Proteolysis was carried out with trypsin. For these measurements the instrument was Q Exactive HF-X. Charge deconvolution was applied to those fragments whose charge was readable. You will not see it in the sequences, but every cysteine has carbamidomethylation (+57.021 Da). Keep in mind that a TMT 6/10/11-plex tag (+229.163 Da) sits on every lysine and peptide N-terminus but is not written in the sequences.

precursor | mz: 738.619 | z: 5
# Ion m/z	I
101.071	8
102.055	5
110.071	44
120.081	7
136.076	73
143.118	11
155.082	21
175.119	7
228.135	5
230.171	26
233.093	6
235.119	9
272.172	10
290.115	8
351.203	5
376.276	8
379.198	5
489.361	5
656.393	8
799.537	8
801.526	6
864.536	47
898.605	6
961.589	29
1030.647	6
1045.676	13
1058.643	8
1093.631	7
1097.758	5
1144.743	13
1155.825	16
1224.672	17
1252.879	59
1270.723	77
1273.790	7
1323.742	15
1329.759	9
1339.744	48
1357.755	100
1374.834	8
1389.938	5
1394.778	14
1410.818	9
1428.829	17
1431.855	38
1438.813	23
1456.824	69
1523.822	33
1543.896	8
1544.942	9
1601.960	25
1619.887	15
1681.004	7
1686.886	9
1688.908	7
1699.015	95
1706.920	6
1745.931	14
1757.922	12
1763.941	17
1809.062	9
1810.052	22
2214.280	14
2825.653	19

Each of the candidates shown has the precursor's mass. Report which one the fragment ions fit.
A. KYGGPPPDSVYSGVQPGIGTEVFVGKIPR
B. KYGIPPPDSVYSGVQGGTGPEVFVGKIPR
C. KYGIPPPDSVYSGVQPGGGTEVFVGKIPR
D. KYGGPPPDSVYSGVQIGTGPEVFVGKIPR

A, i.e. KYGGPPPDSVYSGVQPGIGTEVFVGKIPR. Count of matched b and y ions: 21 for A, 7 for B, 9 for C and 17 for D.

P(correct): 0.99
Marked peaks: 175.119 [y1], 272.172 [y2], 799.537 [y5], 898.605 [y6], 1045.676 [y7], 1144.743 [y8], 1273.790 [y9], 1374.834 [y10], 1431.855 [y11], 1544.942 [y12], 1601.960 [y13], 1699.015 [y14], 864.536 [b4], 961.589 [b5], 1058.643 [b6], 1270.723 [b8], 1357.755 [b9], 1456.824 [b10], 1619.887 [b11], 1706.920 [b12], 1763.941 [b13], 1681.004 [y14-H2O], 1809.062 [y15-H2O], 1810.052 [y15-NH3], 1339.744 [b9-H2O], 1438.813 [b10-H2O], 1688.908 [b12-H2O], 1745.931 [b13-H2O], 1030.647 [a6], 1329.759 [a9], 1428.829 [a10], 155.082 [int. GP], 228.135 [int. VQ], 101.071 [imm Q], 102.055 [imm E], 120.081 [imm F], 136.076 [imm Y], 230.171 [intact tag]